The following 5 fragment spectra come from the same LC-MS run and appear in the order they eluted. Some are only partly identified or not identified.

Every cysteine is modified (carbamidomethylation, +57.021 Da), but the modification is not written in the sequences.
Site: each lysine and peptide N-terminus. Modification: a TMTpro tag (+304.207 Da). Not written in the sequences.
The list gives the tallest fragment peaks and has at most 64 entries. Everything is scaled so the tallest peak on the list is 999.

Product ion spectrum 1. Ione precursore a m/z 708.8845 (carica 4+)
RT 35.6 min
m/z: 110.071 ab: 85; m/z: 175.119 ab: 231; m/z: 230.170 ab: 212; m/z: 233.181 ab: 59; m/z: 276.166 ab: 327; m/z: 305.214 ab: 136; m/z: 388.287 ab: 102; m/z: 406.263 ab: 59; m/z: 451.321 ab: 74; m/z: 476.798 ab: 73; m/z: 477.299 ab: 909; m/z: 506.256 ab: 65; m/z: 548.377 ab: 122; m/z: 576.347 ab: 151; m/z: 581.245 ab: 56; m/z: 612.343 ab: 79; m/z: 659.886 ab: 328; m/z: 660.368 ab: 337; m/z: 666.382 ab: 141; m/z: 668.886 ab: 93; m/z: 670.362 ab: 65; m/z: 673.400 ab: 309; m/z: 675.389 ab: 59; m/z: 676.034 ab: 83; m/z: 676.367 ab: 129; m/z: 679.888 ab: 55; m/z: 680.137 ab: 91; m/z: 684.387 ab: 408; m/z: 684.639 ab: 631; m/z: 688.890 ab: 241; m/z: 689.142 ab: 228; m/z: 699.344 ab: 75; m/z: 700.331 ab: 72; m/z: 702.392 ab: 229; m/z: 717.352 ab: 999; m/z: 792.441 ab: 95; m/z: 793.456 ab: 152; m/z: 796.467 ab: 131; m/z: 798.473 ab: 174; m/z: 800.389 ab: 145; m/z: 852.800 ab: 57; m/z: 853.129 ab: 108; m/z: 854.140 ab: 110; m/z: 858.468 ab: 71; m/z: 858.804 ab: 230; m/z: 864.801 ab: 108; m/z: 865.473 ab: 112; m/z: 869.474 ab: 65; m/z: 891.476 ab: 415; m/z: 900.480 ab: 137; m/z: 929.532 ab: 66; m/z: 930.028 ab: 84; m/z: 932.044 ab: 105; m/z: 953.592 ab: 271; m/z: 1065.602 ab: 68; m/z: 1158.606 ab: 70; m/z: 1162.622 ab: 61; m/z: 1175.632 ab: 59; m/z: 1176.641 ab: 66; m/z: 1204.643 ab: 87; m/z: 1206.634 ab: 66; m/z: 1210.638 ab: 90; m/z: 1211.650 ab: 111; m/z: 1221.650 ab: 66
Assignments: 110.071: H immonium; 175.119: y1+; 276.166: y2+; 305.214: cleaved tag; 406.263: b1+; 477.299: b3++; 506.256: y4+; 576.347: b5++; 666.382: y9-H3PO4++; 684.387: precursor-H3PO4++++; 684.639: precursor-H3PO4++++ isotope; 699.344: y6-H2O+; 700.331: y6-NH3+; 702.392: b7++; 717.352: y6+; 800.389: y7-H3PO4+; 891.476: y13-H3PO4++; 953.592: b3+
Likeliest peptide: TKDPTHDVKT[+79.9663]PNTETR
How sure: very high, 99%
Intensity explained: 50%; From protein: Cytoskeleton-associated protein 2 (CKAP2, Q8WWK9); Stretches of unproven order: K2-D3, P4-T5, H6-D7, V8-T10, P11-N12, T13-E14

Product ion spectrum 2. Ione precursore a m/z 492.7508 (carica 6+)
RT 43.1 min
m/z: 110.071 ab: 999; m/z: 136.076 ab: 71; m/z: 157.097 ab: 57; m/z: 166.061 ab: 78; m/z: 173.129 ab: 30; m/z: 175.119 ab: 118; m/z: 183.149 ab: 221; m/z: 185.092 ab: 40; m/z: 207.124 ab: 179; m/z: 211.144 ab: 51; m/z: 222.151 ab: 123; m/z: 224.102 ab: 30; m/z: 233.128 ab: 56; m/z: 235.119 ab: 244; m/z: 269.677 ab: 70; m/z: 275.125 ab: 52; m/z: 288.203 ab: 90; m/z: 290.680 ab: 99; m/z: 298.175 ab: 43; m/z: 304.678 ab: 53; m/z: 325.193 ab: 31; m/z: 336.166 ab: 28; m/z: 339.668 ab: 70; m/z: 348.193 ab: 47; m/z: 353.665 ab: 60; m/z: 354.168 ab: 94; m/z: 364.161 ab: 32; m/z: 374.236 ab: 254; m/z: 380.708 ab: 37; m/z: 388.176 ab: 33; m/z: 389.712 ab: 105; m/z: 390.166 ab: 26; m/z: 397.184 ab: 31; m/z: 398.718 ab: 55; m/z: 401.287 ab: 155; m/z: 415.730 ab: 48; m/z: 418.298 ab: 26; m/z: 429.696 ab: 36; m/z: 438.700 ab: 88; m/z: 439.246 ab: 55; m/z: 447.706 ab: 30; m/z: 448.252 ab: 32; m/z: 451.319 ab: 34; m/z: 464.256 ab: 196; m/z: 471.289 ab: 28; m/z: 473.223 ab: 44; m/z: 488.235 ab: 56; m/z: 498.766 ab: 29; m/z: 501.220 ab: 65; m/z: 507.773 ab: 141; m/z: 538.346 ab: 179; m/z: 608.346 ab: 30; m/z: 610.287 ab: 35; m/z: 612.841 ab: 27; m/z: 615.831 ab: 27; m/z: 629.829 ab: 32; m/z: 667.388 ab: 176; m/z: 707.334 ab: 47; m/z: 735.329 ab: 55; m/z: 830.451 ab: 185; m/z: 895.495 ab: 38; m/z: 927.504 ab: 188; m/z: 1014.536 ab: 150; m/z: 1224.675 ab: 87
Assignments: 110.071: H immonium; 136.076: Y immonium; 157.097: internal-SP-CO; 175.119: y1+; 183.149: internal-PI-CO; 185.092: internal-SP; 207.124: internal-PH-CO; 211.144: internal-PI; 235.119: internal-PH; 269.677: y4++; 275.125: internal-HH; 288.203: y2+; 298.175: internal-TVP; 304.678: b3-H3PO4++; 325.193: y5-H2O++; 348.193: b4-H3PO4++; 353.665: b3++; 364.161: internal-PEH; 388.176: b4-H2O++; 390.166: internal-PYE; 397.184: b4++; 398.718: b5-H3PO4++; 401.287: y3+; 415.730: y6++; 438.700: b5-H2O++; 447.706: b5++; 448.252: b6-H3PO4++; 464.256: y7++; 471.289: b2-H3PO4+; 488.235: b6-H2O++; 498.766: y8-H2O++; 501.220: internal-PEHH; 507.773: y8++; 538.346: y4+; 608.346: b3-H3PO4+; 610.287: b8++; 612.841: y10++; 629.829: b9-H3PO4++; 667.388: y5+; 735.329: internal-PEHHPH; 830.451: y6+; 895.495: b6-H3PO4+; 927.504: y7+; 1014.536: y8+; 1224.675: y10+
Likeliest peptide: S[+79.9663]PHSTVPEHHPHPISPYEHLLR
How sure: very high, 99%
Intensity explained: 79%; From protein: Nuclear receptor corepressor 2 (NCOR2, Q9Y618); Stretches of unproven order: S1-H3, V6-E8, H9-H12, P13-I14

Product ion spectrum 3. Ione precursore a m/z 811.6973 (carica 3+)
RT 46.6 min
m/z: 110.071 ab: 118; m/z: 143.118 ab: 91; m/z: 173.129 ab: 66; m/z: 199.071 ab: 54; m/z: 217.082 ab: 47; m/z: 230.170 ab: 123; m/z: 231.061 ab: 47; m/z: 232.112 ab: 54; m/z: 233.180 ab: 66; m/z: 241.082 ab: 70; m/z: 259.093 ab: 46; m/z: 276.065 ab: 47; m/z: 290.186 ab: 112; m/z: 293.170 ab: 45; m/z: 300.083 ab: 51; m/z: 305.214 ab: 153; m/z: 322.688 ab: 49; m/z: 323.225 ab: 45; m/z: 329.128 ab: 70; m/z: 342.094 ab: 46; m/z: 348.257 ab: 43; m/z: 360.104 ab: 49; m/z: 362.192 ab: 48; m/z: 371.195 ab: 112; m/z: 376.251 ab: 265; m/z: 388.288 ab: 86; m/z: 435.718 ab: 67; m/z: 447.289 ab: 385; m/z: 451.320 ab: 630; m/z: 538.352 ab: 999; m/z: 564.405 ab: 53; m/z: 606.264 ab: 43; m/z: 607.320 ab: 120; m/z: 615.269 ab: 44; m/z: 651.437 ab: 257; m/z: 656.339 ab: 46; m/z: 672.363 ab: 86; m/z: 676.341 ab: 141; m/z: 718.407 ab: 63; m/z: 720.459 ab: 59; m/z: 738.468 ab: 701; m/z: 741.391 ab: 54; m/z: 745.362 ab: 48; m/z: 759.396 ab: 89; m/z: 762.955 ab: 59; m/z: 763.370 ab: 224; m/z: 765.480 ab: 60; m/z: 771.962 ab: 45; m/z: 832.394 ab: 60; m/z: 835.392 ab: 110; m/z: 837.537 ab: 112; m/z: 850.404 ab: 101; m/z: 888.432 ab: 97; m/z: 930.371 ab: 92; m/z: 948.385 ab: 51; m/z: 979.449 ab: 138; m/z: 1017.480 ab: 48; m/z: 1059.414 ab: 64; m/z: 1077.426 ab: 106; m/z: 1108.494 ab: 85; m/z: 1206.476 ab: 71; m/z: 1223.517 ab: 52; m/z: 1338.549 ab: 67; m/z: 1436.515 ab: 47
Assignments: 199.071: internal-SE-H2O; 217.082: internal-SE; 231.061: internal-DD; 241.082: internal-EE-H2O; 259.093: internal-EE; 276.065: internal-DC; 305.214: cleaved tag; 342.094: internal-EDD-H2O; 348.257: a1+; 360.104: internal-EDD; 376.251: b1+; 447.289: b2+; 451.320: y1+; 538.352: y2+; 607.320: b3+; 651.437: y3+; 676.341: b4-H3PO4+; 720.459: y4-H2O+; 738.468: y4+; 763.370: b5-H3PO4+; 837.537: y5+; 850.404: b6-H3PO4+; 930.371: b6-H2O+; 948.385: b6+; 979.449: b7-H3PO4+; 1059.414: b7-H2O+; 1077.426: b7+; 1108.494: b8-H3PO4+; 1206.476: b8+; 1223.517: b9-H3PO4+; 1338.549: b10-H3PO4+; 1436.515: b10+
Likeliest peptide: AACS[+79.9663]SSEEDDCVSLSK
How sure: moderate, 80%
Also possible: AACSS[+79.9663]SEEDDCVSLSK, very low, 15%
The doubt is over which residue is modified.
From protein: Mitochondrial fission regulator 1-like (MTFR1L, Q9H019)

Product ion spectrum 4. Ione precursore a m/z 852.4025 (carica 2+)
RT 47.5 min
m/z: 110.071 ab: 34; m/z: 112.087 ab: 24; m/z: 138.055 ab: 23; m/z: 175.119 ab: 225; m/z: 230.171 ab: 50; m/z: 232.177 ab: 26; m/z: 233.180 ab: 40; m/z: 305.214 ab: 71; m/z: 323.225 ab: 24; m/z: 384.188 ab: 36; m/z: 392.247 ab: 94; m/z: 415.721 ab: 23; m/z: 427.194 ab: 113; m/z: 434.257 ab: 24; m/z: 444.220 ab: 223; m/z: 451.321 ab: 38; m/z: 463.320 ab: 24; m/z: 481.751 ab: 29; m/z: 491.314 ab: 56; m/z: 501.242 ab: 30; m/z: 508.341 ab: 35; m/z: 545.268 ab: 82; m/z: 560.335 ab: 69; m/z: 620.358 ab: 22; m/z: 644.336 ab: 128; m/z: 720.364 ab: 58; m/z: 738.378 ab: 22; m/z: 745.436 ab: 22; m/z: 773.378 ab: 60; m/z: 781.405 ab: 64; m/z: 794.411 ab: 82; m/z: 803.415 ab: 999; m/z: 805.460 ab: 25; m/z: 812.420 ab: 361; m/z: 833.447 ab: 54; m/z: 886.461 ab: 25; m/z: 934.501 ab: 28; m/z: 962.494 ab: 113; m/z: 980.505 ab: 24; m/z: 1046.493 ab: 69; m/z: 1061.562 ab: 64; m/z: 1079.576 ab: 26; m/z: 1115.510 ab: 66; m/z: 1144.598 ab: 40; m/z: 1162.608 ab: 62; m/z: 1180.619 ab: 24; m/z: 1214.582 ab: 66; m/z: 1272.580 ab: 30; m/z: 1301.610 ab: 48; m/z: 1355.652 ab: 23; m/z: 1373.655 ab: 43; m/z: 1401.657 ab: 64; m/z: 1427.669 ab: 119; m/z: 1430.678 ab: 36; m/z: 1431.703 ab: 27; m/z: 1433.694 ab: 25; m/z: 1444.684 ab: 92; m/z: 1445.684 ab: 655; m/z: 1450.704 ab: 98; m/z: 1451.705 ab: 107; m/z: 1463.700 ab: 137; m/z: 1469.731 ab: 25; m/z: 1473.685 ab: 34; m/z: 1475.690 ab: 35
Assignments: 112.087: R-NH3 immonium; 175.119: y1+; 305.214: cleaved tag; 392.247: b1+; 427.194: y4-NH3+; 444.220: y4+; 463.320: a2+; 491.314: b2+; 545.268: y5+; 560.335: b3-H3PO4+; 644.336: y6+; 720.364: b4-H3PO4+; 773.378: y7+; 803.415: precursor-H3PO4++; 833.447: b5-H3PO4+; 886.461: y8+; 962.494: b6-H3PO4+; 1046.493: y9+; 1061.562: b7-H3PO4+; 1115.510: y10-H3PO4+; 1162.608: b8-H3PO4+; 1214.582: y11-H3PO4+; 1431.703: b11-H3PO4+
Likeliest peptide: SVS[+79.9663]CIEVTPGDR
How sure: very high, 99%
Intensity explained: 50%; From protein: Hematopoietic SH2 domain-containing protein (HSH2D, Q96JZ2); Stretches of unproven order: P9-D11

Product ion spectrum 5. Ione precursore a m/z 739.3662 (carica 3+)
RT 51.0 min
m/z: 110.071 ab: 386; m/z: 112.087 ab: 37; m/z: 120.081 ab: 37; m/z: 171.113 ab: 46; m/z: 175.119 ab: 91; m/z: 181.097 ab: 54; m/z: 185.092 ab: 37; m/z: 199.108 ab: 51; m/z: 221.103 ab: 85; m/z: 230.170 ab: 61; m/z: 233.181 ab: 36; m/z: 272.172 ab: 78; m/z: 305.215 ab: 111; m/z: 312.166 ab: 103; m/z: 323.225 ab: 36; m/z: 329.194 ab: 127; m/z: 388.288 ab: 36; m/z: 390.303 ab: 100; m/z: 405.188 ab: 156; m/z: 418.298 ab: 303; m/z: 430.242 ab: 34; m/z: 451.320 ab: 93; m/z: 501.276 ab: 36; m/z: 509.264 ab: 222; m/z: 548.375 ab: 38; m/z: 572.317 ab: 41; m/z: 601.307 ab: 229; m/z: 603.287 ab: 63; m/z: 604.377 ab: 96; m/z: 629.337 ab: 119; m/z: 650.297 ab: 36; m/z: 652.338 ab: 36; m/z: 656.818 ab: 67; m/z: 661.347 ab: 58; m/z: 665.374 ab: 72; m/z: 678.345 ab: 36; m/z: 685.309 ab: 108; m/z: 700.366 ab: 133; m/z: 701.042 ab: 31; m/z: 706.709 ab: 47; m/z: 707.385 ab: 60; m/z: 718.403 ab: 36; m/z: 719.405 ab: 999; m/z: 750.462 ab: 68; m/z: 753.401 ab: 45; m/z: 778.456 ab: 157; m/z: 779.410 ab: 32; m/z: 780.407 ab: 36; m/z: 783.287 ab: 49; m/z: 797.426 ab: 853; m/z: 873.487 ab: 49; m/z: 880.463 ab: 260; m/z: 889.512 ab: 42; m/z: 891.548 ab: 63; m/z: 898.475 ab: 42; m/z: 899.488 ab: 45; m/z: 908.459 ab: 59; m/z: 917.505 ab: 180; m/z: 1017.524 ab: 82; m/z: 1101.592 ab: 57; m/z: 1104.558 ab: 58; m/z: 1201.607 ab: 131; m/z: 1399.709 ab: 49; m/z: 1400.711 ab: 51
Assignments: 110.071: H immonium; 112.087: R-NH3 immonium; 171.113: internal-PT-CO; 175.119: y1+; 181.097: internal-PT-H2O; 185.092: internal-PS; 199.108: internal-PT; 305.215: cleaved tag; 312.166: y3-NH3+; 329.194: y3+; 390.303: a1+; 418.298: b1+; 430.242: y4+; 501.276: y5+; 509.264: y11-H3PO4++; 572.317: y6+; 601.307: y13-H3PO4++; 604.377: b2+; 629.337: y7+; 650.297: y13++; 661.347: b9-H3PO4++; 706.709: precursor-H3PO4+++; 719.405: b3+; 779.410: y9-H2O+; 780.407: y9-NH3+; 797.426: y9+; 880.463: y10-H3PO4+; 889.512: a5+; 899.488: b5-H2O+; 917.505: b5+; 1017.524: y11-H3PO4+; 1101.592: b7+; 1104.558: y12-H3PO4+; 1201.607: y13-H3PO4+; 1399.709: y15-H3PO4+; 1400.711: y15-H3PO4+ isotope
Likeliest peptide: IWDPTPSHT[+79.9663]PAGAATPGR
How sure: very high, 99%
Intensity explained: 74%; From protein: Splicing factor 3B subunit 1 (SF3B1, O75533); Stretches of unproven order: P4-T5, P6-S7, H8-T9, P10-A11, P16-G17

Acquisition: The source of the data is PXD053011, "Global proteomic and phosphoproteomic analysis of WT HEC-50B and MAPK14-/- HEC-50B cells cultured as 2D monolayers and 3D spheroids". The biological source of the sample is Homo sapiens. Conditions of this sample: strain: HEC-50B; material: cells; time: 12 days culture; extract: phosphopeptides (Fe-NTA enrichment); mixed conditions: wild type and MAPK14 knockout, 2D monolayer and 3D spheroid; fraction: 1. Cleavage enzyme: trypsin. Fragmentation by HCD; spectra measured on Orbitrap Exploris 480.